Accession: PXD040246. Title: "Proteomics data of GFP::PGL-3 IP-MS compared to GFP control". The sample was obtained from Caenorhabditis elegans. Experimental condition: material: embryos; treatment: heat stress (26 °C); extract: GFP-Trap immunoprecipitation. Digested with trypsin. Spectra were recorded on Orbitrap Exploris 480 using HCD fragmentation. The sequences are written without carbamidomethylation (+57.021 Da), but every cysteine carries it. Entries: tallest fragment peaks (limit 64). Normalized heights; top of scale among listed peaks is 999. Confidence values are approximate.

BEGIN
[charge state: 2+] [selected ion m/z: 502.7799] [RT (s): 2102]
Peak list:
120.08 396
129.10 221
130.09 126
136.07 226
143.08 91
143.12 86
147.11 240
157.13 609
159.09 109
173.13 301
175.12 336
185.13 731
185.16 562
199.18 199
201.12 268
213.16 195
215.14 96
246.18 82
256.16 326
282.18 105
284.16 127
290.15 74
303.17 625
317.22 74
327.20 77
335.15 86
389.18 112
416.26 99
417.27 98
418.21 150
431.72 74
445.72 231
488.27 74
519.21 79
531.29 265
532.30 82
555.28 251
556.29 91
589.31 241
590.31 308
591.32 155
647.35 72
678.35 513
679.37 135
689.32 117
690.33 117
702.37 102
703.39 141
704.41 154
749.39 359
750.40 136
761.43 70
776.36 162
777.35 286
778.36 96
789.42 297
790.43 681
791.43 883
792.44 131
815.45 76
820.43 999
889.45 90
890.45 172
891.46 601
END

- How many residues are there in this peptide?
  9 residues long.

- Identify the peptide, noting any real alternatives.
  IAAAFLDQR
Probability correct: 0.99

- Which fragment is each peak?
  y7+: 820.43
b2+: 185.13
y2+: 303.17
a2+: 157.13
y8+: 891.46
y5+: 678.35
Imm-F: 120.08
y6+: 749.39
y1+: 175.12
b3+: 256.16
y4+: 531.29
y3+: 418.21
b7+: 702.37
int AA: 143.08
b4+: 327.20
int AAF: 290.15